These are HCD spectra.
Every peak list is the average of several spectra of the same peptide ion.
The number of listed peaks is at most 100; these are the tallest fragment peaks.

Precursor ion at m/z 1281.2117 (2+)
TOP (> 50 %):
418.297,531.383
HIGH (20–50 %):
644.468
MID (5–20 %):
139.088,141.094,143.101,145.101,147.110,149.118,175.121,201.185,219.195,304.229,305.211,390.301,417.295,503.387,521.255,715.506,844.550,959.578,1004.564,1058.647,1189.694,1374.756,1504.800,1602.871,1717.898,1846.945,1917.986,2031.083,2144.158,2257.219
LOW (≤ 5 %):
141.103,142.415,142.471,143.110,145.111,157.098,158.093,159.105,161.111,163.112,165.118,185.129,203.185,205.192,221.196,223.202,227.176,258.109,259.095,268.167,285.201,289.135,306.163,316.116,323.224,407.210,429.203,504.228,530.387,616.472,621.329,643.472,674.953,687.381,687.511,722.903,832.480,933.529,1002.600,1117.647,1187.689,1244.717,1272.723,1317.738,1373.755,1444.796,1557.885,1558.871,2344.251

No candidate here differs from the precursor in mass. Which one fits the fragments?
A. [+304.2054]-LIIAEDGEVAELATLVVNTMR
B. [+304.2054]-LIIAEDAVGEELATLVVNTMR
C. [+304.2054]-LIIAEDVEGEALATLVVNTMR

The answer is C. b and y ions matched to peaks: 24 for A, 22 for B and 28 for C.

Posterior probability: 99%
What each peak is: 418.30 = b1, 531.38 = b2, 644.47 = b3, 305.21 = cleaved tag, 1917.99 = y18, 1374.76 = y13, 959.58 = b6, 175.12 = y1, 2031.08 = y19, 1602.87 = y15, 390.30 = a1, 715.51 = b4, 503.39 = a2, 2144.16 = y20, 1717.90 = y16, 844.55 = b5, 1846.95 = y17, 1004.56 = y9, 521.26 = y4, 1058.65 = b7, 933.53 = y8, 1187.69 = b8, 1117.65 = y10, 616.47 = a3, 1373.76 = b10, 832.48 = y7, 1444.80 = b11, 407.21 = y3, 504.23 = y4-17, 1272.72 = prec-17^2, 306.16 = y2, 1317.74 = y12, 1558.87 = b12 isotope, 1557.89 = b12, 316.12 = int(AED), 158.09 = y1-17, 227.18 = int(II), 1244.72 = b9, 185.13 = int(IA), 289.14 = y2-17, 687.51 = a4, 258.11 = int(GEA), 429.20 = int(IAED)